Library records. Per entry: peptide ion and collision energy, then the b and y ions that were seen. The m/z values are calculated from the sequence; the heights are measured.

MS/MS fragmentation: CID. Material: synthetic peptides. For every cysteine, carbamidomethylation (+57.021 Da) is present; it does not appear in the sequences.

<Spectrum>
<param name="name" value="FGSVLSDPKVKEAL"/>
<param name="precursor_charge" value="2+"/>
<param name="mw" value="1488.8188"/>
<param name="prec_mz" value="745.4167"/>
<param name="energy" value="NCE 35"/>
<mz>292.129 332.182 391.198 392.750 460.277 493.779 504.282 550.322 559.345 579.830 591.314 599.856 643.372 644.351 671.882 679.869 687.440 706.341 784.493 899.520 931.488 986.552 1030.557 1099.636 1158.652 1198.704 1285.736 1287.694</mz>
<intensity>500 200 500 200 1200 200 900 500 600 500 400 600 1500 2000 1200 5801 500 3501 10000 1100 400 3301 1500 2300 1100 200 100 300</intensity>
<annotation>"b3" "y3" "b4" "y7²⁺" "y4" "y9²⁺" "b5" "y10²⁺" "y5" "b11²⁺" "b6" "y11²⁺" "y12²⁺" "b12²⁺" "y13²⁺" "b13²⁺" "y6" "b7" "y7" "y8" "b9" "y9" "b10" "y10" "b11" "y11" "y12" "b12"</annotation>
</Spectrum>

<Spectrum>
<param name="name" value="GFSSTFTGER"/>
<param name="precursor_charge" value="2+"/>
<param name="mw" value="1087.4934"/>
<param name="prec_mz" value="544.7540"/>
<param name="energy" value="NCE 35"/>
<mz>175.119 205.097 292.129 304.162 361.183 379.161 399.193 442.709 462.231 480.209 516.243 609.299 627.277 710.347 728.325 785.346 797.379 884.411 914.389</mz>
<intensity>700 2000 1600 300 4900 1000 300 1899 4500 1300 1700 6099 600 10000 500 200 3501 6201 600</intensity>
<annotation>"y1" "b2" "b3" "y2" "y3" "b4" "y7²⁺" "y8²⁺" "y4" "b5" "y9²⁺" "y5" "b6" "y6" "b7" "b8" "y7" "y8" "b9"</annotation>
</Spectrum>

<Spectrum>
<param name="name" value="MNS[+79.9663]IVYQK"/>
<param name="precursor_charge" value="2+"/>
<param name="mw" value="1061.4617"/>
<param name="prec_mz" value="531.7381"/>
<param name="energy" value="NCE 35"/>
<mz>246.091 269.155 275.171 325.697 409.196 413.089 438.235 466.218 526.173 537.303 625.242 650.387 788.305 817.386 916.363 931.428</mz>
<intensity>2400 200 1100 100 200 1200 10000 1100 500 2500 1500 1899 300 3701 500 1700</intensity>
<annotation>"b2" "y4²⁺" "y2" "y5²⁺" "y6²⁺" "b3" "y3" "y7²⁺" "b4" "y4" "b5" "y5" "b6" "y6" "b7" "y7"</annotation>
</Spectrum>

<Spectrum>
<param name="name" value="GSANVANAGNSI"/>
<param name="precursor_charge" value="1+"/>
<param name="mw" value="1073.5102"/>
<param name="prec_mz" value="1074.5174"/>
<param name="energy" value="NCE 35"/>
<mz>330.141 429.209 461.235 500.246 575.278 614.289 646.315 685.326 742.348 745.384 856.391 930.464 943.423</mz>
<intensity>274 411 548 1506 6851 2054 7261 4795 1644 2192 5068 411 10000</intensity>
<annotation>"b4" "b5" "y5" "b6" "y6" "b7" "y7" "b8" "b9" "y8" "b10" "y10" "b11"</annotation>
</Spectrum>

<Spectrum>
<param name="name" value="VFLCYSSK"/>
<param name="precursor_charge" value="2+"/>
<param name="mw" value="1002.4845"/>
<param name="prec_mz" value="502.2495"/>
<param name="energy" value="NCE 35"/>
<mz>234.145 247.144 321.177 360.228 379.181 452.715 484.240 520.259 644.271 683.322 757.355 904.423</mz>
<intensity>100 2800 200 500 600 700 700 100 2500 100 10000 800</intensity>
<annotation>"y2" "b2" "y3" "b3" "y6²⁺" "y7²⁺" "y4" "b4" "y5" "b5" "y6" "y7"</annotation>
</Spectrum>

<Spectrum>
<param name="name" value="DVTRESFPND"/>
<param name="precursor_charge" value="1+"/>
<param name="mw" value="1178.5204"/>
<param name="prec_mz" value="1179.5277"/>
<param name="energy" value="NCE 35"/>
<mz>472.251 492.209 601.294 688.326 835.394 864.385 932.447 965.432 1046.490 1064.501</mz>
<intensity>400 100 500 400 1300 300 200 500 3701 10000</intensity>
<annotation>"b4" "y4" "b5" "b6" "b7" "y7" "b8" "y8" "b9" "y9"</annotation>
</Spectrum>

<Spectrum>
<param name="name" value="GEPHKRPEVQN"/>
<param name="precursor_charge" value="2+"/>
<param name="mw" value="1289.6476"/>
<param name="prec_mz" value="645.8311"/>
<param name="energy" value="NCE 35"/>
<mz>421.183 515.775 549.278 552.799 579.804 586.283 705.379 742.384 870.479 931.474 1007.538 1030.543</mz>
<intensity>300 100 400 10000 1899 800 500 1000 600 100 300 200</intensity>
<annotation>"b4" "b9²⁺" "b5" "y9²⁺" "b10²⁺" "y5" "b6" "y6" "y7" "b8" "y8" "b9"</annotation>
</Spectrum>

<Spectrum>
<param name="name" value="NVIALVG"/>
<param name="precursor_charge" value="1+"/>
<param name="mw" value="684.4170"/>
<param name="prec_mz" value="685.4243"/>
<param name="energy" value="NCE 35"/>
<mz>327.203 398.240 472.313 511.324 610.392</mz>
<intensity>200 700 100 2600 10000</intensity>
<annotation>"b3" "b4" "y5" "b5" "b6"</annotation>
</Spectrum>

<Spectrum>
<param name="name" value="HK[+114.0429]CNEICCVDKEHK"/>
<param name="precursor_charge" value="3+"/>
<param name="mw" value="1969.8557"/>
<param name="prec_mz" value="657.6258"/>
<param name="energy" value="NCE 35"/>
<mz>284.172 327.642 328.672 378.206 380.204 392.164 413.214 448.706 458.221 538.237 540.235 541.309 594.779 608.736 659.300 715.784 716.321 755.405 779.832 783.320 796.337 844.353 896.404 912.882 915.435 917.406 1056.435 1075.466 1315.534</mz>
<intensity>800 200 100 400 1000 600 700 600 500 1100 200 2600 1300 3101 100 1000 2700 700 1200 1500 2000 5498 1500 10000 500 1600 500 1200 300</intensity>
<annotation>"y2" "b4²⁺" "y5²⁺" "y6²⁺" "b2" "b5²⁺" "y3" "b6²⁺" "y7²⁺" "y8²⁺" "b3" "y4" "y9²⁺" "b8²⁺" "y10²⁺" "b10²⁺" "y11²⁺" "y6" "b11²⁺" "b5" "y12²⁺" "b12²⁺" "b6" "b13²⁺" "y7" "y13²⁺" "b7" "y8" "b9"</annotation>
</Spectrum>

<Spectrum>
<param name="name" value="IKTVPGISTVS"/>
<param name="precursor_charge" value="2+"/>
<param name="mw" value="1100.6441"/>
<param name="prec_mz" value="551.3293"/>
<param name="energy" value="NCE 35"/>
<mz>205.118 242.186 270.181 343.234 355.234 393.198 398.750 442.302 449.274 494.787 498.808 506.282 539.355 563.304 660.356 709.461 759.425 796.493 860.472 897.540 996.609</mz>
<intensity>400 400 700 100 200 1600 200 5200 600 600 4500 300 300 100 10000 3999 200 400 700 700 400</intensity>
<annotation>"y2" "b2" "b5²⁺" "b3" "b7²⁺" "y4" "b8²⁺" "b4" "b9²⁺" "y10²⁺" "b10²⁺" "y5" "b5" "y6" "y7" "b7" "y8" "b8" "y9" "b9" "b10"</annotation>
</Spectrum>

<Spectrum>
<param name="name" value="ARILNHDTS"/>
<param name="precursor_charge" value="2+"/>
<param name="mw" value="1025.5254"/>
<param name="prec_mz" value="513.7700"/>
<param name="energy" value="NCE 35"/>
<mz>207.098 228.146 322.124 341.230 353.211 410.725 454.314 459.183 461.249 568.357 573.226 705.415 799.394 820.442</mz>
<intensity>300 100 100 200 900 10000 1000 500 7402 1300 400 900 200 800</intensity>
<annotation>"y2" "b2" "y3" "b3" "b6²⁺" "b7²⁺" "b4" "y4" "b8²⁺" "b5" "y5" "b6" "y7" "b7"</annotation>
</Spectrum>

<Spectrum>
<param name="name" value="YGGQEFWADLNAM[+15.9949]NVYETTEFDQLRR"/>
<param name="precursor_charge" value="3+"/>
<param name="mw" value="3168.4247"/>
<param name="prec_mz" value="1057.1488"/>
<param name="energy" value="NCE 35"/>
<mz>406.172 417.733 482.254 532.778 535.215 572.363 583.302 647.823 682.283 687.390 729.355 778.889 834.458 835.910 868.362 909.428 939.400 944.947 963.501 1001.968 1116.024 1151.542 1165.596 1167.510 1244.582 1281.553 1294.639 1318.116 1352.591 1382.637 1446.667 1457.702 1475.177 1498.164 1503.688 1712.737</mz>
<intensity>300 200 200 300 300 700 500 500 600 100 800 300 300 600 1000 900 900 1899 200 3999 4900 9902 200 600 10000 300 100 5601 300 2700 200 100 200 100 200 200</intensity>
<annotation>"b4" "y6²⁺" "y7²⁺" "y8²⁺" "b5" "y4" "y9²⁺" "y10²⁺" "b6" "y5" "y11²⁺" "y12²⁺" "y6" "y13²⁺" "b7" "y14²⁺" "b8" "y15²⁺" "y7" "y16²⁺" "y18²⁺" "y19²⁺" "y9" "b10" "y20²⁺" "b11" "y10" "y21²⁺" "b12" "y22²⁺" "y23²⁺" "y11" "y24²⁺" "b25²⁺" "y25²⁺" "b15"</annotation>
</Spectrum>